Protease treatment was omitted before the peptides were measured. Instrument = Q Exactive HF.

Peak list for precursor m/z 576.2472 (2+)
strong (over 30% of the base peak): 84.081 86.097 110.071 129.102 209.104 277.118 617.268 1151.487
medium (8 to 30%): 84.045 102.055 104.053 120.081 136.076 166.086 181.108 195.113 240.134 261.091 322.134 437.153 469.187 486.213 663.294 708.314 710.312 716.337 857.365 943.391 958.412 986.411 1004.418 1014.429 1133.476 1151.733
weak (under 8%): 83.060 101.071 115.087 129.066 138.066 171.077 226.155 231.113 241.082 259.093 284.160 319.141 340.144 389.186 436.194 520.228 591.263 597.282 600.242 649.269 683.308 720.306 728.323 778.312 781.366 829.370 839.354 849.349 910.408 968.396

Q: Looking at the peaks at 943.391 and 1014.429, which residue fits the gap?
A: The gap is 71.038, which matches alanine (A), residue mass 71.037.

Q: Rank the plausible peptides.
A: HAMEKMEEF
Confidence: 0.99

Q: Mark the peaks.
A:
m/z 166.086: y1
m/z 683.308: y5
m/z 943.391: y7
m/z 1014.429: y8
m/z 209.104: b2
m/z 340.144: b3
m/z 469.187: b4
m/z 597.282: b5
m/z 728.323: b6
m/z 857.365: b7
m/z 986.411: b8
m/z 277.118: y2-H2O
m/z 322.134: b3-H2O
m/z 710.312: b6-H2O
m/z 839.354: b7-H2O
m/z 968.396: b8-H2O
m/z 181.108: a2
m/z 829.370: a7
m/z 958.412: a8
m/z 1151.487: precursor
m/z 241.082: int(EE-H2O)
m/z 259.093: int(EE)
m/z 261.091: int(ME)
m/z 389.186: int(MEK)
m/z 520.228: int(MEKM)
m/z 84.045: imm. E-H2O
m/z 84.081: imm. K-NH3
m/z 102.055: imm. E
m/z 104.053: imm. M
m/z 110.071: imm. H
m/z 120.081: imm. F

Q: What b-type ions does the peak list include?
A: b2, b3, b4, b5, b6, b7 and b8.

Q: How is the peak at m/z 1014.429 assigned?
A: Identity of m/z 1014.429: y8 - the last 8 residues (AMEKMEEF), charge 1+.